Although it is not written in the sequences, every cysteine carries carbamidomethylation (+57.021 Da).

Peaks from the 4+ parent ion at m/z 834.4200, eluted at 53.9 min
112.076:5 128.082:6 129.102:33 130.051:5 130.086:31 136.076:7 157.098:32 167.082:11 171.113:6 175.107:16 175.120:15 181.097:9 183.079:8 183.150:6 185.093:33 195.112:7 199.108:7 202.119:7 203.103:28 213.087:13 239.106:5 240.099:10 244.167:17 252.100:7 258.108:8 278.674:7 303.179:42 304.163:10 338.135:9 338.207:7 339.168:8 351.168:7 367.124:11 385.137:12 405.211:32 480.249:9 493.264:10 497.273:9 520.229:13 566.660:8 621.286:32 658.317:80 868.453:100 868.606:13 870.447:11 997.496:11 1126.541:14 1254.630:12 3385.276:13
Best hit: (+42.01)-DGGDKKEPTQAVVEEQVLDKEEPLPEEQR (90%)
Modified residues: acetylation on the N-terminus
Chemical formula: C141H228N38O55
Monoisotopic mass: 3333.6212 Da
Error: +8.9 ppm
Share of listed intensity explained: 36%
Bond coverage: 8 of 28
Species: Homo sapiens
Precursor neutral mass: 3333.651 Da
Explained peaks: a1+ (130.051) | y1+ (175.120) | b5++ (258.108) | y2+ (303.179) | internal PTQAV (497.273) | y5+ (658.317) | y7+ (868.453) | y8+ (997.496) | y9+ (1126.541) | y10+ (1254.630)

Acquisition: The sample comes from Homo sapiens. The enzyme used for digestion was trypsin. Fragmentation used: HCD.